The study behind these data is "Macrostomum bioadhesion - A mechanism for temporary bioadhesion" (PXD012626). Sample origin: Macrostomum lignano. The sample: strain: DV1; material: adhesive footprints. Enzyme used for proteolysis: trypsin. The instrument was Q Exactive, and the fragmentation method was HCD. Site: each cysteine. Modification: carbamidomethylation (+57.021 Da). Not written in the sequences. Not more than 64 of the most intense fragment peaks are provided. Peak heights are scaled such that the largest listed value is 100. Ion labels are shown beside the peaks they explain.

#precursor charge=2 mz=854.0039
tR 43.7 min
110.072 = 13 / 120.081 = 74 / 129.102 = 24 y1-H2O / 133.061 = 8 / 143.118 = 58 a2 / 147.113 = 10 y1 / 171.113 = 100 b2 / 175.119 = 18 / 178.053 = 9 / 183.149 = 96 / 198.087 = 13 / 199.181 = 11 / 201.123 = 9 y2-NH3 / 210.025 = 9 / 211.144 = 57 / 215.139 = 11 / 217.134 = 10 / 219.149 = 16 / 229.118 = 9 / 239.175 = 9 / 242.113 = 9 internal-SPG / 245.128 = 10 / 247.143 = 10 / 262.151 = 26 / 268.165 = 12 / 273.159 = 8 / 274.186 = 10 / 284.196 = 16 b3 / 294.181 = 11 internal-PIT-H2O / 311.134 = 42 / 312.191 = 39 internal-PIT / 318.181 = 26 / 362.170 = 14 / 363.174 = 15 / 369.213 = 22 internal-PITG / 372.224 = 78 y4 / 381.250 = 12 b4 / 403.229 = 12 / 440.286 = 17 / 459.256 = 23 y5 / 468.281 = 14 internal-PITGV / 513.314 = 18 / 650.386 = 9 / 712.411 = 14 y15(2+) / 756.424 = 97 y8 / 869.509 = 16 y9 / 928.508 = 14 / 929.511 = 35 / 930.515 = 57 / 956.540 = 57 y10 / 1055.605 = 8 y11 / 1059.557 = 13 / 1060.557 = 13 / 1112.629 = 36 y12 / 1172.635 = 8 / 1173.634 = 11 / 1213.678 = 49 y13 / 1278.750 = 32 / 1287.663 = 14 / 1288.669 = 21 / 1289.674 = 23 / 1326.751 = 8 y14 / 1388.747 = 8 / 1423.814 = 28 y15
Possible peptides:
* AVLPITGVSLPSLSPGAK: high
Molecular formula: C78H135N19O23
Precursor mass error: -2.7 ppm
Backbone bonds with an ion: 12 of 17
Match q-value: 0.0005
Neutral mass: 1705.993 Da